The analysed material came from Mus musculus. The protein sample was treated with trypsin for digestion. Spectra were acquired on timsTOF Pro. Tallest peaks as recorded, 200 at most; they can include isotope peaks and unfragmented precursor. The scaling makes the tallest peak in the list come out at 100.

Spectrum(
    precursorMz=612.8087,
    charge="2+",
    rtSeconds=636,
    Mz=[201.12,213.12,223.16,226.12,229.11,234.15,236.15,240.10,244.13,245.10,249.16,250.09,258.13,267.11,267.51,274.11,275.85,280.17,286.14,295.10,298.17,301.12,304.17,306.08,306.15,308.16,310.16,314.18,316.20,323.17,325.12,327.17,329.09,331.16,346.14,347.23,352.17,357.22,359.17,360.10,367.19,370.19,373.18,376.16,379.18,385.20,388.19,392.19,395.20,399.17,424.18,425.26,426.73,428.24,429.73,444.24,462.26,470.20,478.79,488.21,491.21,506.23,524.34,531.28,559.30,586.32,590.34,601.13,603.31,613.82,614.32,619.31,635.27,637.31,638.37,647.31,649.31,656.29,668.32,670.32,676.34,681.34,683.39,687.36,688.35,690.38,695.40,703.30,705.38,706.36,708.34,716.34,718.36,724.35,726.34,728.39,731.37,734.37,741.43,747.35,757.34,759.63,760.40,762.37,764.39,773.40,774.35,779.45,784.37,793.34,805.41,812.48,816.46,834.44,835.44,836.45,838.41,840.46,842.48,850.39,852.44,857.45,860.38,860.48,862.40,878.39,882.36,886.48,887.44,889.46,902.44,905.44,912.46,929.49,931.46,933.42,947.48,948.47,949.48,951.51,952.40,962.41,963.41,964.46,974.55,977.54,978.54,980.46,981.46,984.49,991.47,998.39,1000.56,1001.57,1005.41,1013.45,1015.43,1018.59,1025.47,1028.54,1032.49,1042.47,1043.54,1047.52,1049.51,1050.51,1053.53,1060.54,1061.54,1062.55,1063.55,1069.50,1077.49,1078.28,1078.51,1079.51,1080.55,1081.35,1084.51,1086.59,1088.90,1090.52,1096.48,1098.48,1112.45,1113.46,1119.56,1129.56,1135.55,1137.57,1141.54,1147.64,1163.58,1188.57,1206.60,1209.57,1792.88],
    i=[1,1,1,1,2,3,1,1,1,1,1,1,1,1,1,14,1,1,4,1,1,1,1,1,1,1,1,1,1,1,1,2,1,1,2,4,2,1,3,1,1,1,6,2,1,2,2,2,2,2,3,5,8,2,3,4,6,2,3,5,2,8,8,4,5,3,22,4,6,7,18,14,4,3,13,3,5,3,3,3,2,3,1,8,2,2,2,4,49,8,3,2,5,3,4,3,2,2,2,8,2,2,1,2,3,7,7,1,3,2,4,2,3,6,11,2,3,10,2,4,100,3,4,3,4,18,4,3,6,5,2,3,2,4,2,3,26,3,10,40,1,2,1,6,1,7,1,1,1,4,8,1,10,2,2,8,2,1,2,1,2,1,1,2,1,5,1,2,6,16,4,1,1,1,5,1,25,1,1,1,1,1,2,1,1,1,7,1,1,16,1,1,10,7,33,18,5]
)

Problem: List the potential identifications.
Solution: {"SGEVFDKDLSK": "very strong, 99%"}

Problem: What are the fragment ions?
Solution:
201.12  internal LS
234.15  y2
244.13  internal DK
274.11  b3
347.23  y3
373.18  b4
426.73  y7²⁺
444.24  y4-H2O
462.26  y4
506.23  internal FDKD
590.34  y5
635.27  b6
687.36  y6-H2O
688.35  y6-NH3
705.38  y6
834.44  y7-H2O
850.39  a8
852.44  y7
860.38  b8-H2O
878.39  b8
951.51  y8
991.47  b9
1050.51  a10
1062.55  y9-H2O
1063.55  y9-H2O+i
1078.51  b10
1079.51  b10+i
1080.55  y9
1119.56  y10-H2O
1137.57  y10

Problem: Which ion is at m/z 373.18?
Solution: Assignment for m/z 373.18: b4, i.e. the first 4 residues (SGEV), charge 1+.

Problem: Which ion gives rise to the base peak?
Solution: m/z 852.44 is assigned as y7, that is, the last 7 residues (FDKDLSK), charge 1+.